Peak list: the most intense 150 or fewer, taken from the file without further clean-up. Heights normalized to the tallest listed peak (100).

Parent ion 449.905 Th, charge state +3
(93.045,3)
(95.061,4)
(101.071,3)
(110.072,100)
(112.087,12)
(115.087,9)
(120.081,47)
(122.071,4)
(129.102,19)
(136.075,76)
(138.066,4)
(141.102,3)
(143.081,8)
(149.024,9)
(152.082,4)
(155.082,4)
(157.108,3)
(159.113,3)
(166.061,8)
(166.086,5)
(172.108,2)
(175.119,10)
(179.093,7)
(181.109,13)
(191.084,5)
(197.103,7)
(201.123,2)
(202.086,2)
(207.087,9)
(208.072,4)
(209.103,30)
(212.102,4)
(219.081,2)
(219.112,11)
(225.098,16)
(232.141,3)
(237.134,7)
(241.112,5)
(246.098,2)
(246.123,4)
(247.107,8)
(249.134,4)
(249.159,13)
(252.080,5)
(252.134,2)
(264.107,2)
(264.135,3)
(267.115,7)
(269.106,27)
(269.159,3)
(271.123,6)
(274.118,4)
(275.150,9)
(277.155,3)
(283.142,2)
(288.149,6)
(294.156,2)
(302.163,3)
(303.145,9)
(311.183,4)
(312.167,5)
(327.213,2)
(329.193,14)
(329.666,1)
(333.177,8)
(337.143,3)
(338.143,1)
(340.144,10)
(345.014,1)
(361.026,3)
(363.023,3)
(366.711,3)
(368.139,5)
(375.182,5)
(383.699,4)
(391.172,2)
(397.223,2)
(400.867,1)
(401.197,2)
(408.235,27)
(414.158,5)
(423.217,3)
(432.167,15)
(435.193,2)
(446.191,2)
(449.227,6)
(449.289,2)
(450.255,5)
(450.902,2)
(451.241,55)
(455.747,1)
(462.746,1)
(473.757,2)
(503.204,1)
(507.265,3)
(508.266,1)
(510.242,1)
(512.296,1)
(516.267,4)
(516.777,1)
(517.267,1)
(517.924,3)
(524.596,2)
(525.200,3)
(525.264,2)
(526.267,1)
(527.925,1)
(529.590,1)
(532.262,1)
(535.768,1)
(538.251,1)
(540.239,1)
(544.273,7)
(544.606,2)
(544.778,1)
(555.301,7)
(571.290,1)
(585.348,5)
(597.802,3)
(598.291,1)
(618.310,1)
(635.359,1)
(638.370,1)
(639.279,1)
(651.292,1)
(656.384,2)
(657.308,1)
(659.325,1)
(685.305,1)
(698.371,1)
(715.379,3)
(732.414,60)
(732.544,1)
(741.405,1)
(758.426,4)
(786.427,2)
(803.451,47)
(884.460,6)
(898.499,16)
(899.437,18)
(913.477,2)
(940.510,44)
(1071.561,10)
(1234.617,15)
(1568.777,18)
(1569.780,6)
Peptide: IYMHAPKRGQF
Certainty: secure
Mods: none | Intensity explained: 49% | Cleavages seen: 8 of 10 | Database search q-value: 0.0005 | Protein match: Nuclear pore complex protein Nup160 (NUP160, Q12769) | Residues: 358-368 | Taxon: Homo sapiens | Precursor neutral mass: 1346.693 Da
Identified fragments:
101.071 imm Q
110.072 imm H
112.087 imm R-NH3
120.081 imm F
136.075 imm Y
166.086 y(1)
181.109 HA-CO internal
209.103 HA internal
241.112 MH-CO internal
249.159 a(2)
269.106 MH internal
277.155 b(2)
340.144 MHA internal
366.711 y(6)++
432.167 YMH internal
503.204 YMHA internal
507.265 y(4)
508.266 y(4) isotope
635.359 y(5)
732.414 y(6)
786.427 y(7)-NH3
803.451 y(7)
940.510 y(8)
1071.561 y(9)
1234.617 y(10)

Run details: Sample organism: Homo sapiens. No enzymatic digestion preceded the measurement of these peptides. The instrument in this experiment was Q Exactive.